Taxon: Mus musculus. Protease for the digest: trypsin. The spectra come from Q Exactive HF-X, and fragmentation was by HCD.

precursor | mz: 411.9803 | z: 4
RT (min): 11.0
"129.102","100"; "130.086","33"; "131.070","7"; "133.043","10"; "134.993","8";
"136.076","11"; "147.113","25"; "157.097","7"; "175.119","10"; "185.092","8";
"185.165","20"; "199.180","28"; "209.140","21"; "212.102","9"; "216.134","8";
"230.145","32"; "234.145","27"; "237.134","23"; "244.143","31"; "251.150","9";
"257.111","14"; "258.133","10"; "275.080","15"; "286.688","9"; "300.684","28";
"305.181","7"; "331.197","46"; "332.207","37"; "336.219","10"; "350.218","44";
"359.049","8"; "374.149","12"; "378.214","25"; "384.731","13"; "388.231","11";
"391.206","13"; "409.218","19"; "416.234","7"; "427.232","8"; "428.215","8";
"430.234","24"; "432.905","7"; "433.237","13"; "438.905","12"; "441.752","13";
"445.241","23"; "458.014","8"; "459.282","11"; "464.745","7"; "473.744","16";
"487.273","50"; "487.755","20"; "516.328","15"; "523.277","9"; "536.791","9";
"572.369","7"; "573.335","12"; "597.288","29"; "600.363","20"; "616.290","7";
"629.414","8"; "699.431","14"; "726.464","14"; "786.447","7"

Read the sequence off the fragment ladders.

Precursor at m/z 411.9803 and 4+, hence neutral mass 1643.892 Da.

Here is the y series, read from the C-terminus and starting from water plus a proton (19.018):
y1 147.113: +128.095 = K
y2 234.145: +87.032 = S
y3 331.197: +97.052 = P
y4 445.241: +114.044 = N
y5 573.335: +128.094 = K
y7 786.447: +213.112 = possibly G + R, or N + V
Remainder from the last y ion to MH+: 858.45 = an open gap

In the b series, reading runs from the N-terminus and begins at a proton (1.007):
b2 237.134: +236.127 = possibly H + V
b3 350.218: +113.084 = L/I
b4 487.273: +137.055 = H
b5 600.363: +113.090 = L/I
b6 699.431: +99.068 = V

Joining the ladders at b 699.431 and y 786.447: 160.03 = C(+57.02)

The steps fix <236.127>LHLVC[Carbamidomethyl]<213.112>KNPSK, where a mass stands for residues that they leave open. Each L may be isoleucine.

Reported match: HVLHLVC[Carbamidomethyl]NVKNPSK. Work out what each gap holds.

236.127 = HV (calculated 236.127)
213.112 = NV (calculated 213.111)
Whole peptide: calculated 1643.893 Da, measured 1643.892.

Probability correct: 0.99
Fragment ions:
129.102	y1-H2O
487.273	b4
331.197	y3
350.218	b3
332.207	b3-H2O
130.086	y1-NH3
244.143	b4^2
300.684	b5^2
234.145	y2
147.113	y1
430.234	b7^2
237.134	b2
445.241	y4
209.140	a2
600.363	b5
473.744	y8^2
275.080	internal C[Carbamidomethyl]N
699.431	b6
374.149	internal VC[Carbamidomethyl]N
573.335	y5
438.905	b11^3
459.282	a4
133.043	Imm-C(cam)
523.277	y9^2
251.150	internal LH
212.102	internal NP
536.791	b9^2
427.232	y4-H2O
185.092	internal PS
216.134	y2-H2O
428.215	y4-NH3
786.447	y7
572.369	a5
157.097	y3-H2O^2
Probably mixed in: HGITPPLKNVR, charge 3, m/z 411.25; its peaks: y1 175.119, y3 388.231, b4 409.218, y4 516.328, y5 629.414, y6 726.464